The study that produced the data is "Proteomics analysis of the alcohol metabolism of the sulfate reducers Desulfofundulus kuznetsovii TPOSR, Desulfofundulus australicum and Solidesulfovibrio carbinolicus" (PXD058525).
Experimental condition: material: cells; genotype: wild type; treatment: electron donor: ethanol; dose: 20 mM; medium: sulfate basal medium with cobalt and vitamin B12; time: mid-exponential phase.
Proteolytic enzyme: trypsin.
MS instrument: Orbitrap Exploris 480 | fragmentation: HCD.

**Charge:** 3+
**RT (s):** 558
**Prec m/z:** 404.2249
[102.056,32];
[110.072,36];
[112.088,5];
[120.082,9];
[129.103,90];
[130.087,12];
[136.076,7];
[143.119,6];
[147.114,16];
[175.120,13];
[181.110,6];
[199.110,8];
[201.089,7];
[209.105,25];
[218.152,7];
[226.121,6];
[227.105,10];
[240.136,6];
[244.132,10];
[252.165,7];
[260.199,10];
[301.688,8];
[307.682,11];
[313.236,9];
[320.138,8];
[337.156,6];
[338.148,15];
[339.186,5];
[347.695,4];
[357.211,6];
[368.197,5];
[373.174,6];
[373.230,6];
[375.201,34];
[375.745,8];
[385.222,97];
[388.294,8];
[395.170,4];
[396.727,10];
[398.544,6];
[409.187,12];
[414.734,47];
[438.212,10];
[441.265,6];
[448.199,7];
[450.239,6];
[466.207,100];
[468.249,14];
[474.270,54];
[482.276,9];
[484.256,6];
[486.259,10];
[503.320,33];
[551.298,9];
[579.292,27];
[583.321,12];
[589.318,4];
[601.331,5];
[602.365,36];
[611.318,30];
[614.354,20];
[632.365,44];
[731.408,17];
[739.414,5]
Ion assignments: 147.114 y1 +K, 260.199 y2 +L, 388.294 y3 +K, 503.320 y4 +D, 252.165 y4(2+), 632.365 y5 +E, 373.230 y6(2+) +L, 209.105 b2 +HA, 338.148 b3 +E, 409.187 b4 +A, 466.207 b5 +G, 579.292 b6 +L, 129.103 y1-H2O, 130.087 y1-NH3, 614.354 y5-H2O, 307.682 y5-H2O(2+), 320.138 b3-H2O, 448.199 b5-H2O, 181.110 a2, 438.212 a5, 551.298 a6, 398.544 precursor-NH3(3+), 373.174 internal EDK, 486.259 internal LEDK, 102.056 immonium E, 110.072 immonium H
Best match: HAEAGLEDKLK
Estimated probability: 90%
Molecular formula: C52H87N15O18
Calculated monoisotopic mass: 1209.6354 Da
Error: +14.4 ppm
Bond coverage: 9 of 10
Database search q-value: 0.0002
Protein match: Cobyrinic acid a,c-diamide synthase (C3Y92_04990, A0A4P6HHN0)
Measured neutral mass: 1209.653 Da
Order not shown by the fragments: H1-A2
Probably mixed in: RLDPEKVAER (3+, m/z 404.90): 175.120 y1, 375.201 y3, 385.222 b3, 474.270 y4, 482.276 b4, 602.365 y5, 611.318 b5, 731.408 y6, 739.414 b6